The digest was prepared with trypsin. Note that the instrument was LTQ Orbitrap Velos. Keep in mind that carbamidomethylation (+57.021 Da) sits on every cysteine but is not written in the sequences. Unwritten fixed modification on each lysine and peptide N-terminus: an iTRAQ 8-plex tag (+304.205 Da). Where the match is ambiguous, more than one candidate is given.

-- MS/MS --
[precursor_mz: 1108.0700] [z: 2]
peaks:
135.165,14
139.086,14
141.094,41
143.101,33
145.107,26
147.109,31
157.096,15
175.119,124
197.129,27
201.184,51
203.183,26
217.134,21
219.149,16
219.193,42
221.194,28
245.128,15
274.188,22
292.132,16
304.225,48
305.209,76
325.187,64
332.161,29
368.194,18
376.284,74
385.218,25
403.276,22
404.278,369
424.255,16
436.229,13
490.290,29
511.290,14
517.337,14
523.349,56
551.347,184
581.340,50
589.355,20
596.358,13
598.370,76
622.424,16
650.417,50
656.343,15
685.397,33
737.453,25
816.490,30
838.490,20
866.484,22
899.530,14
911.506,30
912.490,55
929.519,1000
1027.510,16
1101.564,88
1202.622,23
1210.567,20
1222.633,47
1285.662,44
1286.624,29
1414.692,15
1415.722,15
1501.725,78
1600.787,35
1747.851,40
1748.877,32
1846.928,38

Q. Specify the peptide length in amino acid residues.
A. Length: 17 residues.

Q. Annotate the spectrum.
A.
m/z 175.119: y1 +R
m/z 274.188: y2 +V
m/z 598.370: y5 +PVQ
m/z 685.397: y6 +S
m/z 929.519: y8 +PF
m/z 1101.564: y10 +GD
m/z 1202.622: y11 +T
m/z 404.278: b1 +V
m/z 551.347: b2 +F
m/z 650.417: b3 +V
m/z 737.453: b4 +S
m/z 866.484: b5 +E
m/z 1286.624: b9
m/z 385.218: y3-NH3
m/z 581.340: y5-NH3
m/z 911.506: y8-H2O
m/z 912.490: y8-NH3
m/z 1027.510: y9-NH3
m/z 1414.692: y13-CH4SO
m/z 1501.725: y14-CH4SO
m/z 1600.787: y15-CH4SO
m/z 376.284: a1
m/z 523.349: a2
m/z 622.424: a3
m/z 197.129: internal-PV
m/z 217.134: internal-PF-CO
m/z 245.128: internal-PF
m/z 325.187: internal-PVQ
m/z 332.161: internal-PFS
m/z 424.255: internal-PVQV
m/z 656.343: internal-PFSPVQ

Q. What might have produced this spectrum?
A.
* VFVSEM[Oxidation]TGDPFSPVQVR [very strong]

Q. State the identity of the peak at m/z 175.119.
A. At m/z 175.119 the ion is y1, which denotes the last residue (R), charge 1+.

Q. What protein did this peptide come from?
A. tRNA-binding domain-containing protein (PTTT1_LOCUS54512, A0A8J9X9H1), residues 100 to 116.

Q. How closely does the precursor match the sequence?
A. The deviation from the calculated m/z of 1108.0722 is -1.9 ppm.

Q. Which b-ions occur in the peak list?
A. b1, b2, b3, b4, b5 and b9.